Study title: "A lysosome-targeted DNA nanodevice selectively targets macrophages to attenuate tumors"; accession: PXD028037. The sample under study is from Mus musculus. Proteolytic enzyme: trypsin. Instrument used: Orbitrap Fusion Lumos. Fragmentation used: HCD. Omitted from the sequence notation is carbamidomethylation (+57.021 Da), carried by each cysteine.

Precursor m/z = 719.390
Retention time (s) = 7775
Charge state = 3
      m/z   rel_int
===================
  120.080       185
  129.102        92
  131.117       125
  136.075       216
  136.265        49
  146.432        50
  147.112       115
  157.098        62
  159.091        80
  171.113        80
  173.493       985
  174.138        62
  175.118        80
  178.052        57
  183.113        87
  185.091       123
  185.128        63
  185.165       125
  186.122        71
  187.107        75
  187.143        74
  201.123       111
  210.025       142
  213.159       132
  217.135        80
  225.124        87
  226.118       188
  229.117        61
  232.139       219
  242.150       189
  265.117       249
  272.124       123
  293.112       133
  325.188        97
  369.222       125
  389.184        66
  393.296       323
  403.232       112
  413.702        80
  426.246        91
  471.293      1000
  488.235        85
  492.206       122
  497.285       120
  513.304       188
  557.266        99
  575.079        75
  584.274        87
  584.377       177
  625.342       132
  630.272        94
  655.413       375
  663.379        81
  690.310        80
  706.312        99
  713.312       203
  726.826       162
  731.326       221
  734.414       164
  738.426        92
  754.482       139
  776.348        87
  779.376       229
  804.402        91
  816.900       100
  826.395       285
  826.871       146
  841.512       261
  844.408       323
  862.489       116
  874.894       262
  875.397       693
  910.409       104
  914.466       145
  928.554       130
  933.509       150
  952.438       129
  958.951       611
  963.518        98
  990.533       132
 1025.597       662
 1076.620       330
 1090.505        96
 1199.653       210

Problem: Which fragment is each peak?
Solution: 147.11 y1 +K, 471.29 y4 +PQV, 584.38 y5 +L, 655.41 y6 +A, 754.48 y7 +V, 841.51 y8 +S, 928.55 y9 +S, 1025.60 y10 +P, 513.30 y10^2+, 1199.65 y12 +SS, 242.15 b2 +IQ, 630.27 b6, 731.33 b7 +T, 844.41 b8 +I, 129.10 y1-H2O, 225.12 b2-NH3, 713.31 b7-H2O, 826.40 b8-H2O, 272.12 internal-SSP, 325.19 internal-PQV

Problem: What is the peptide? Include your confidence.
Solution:
1. IQDTGDTILSSPSSVALPQVK: secure, 99%

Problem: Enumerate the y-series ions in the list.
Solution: y1, y4, y5, y6, y7, y8, y9, y10 and y12.

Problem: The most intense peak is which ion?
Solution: The m/z 471.293 peak is y4, meaning the last 4 residues (PQVK), charge 1+.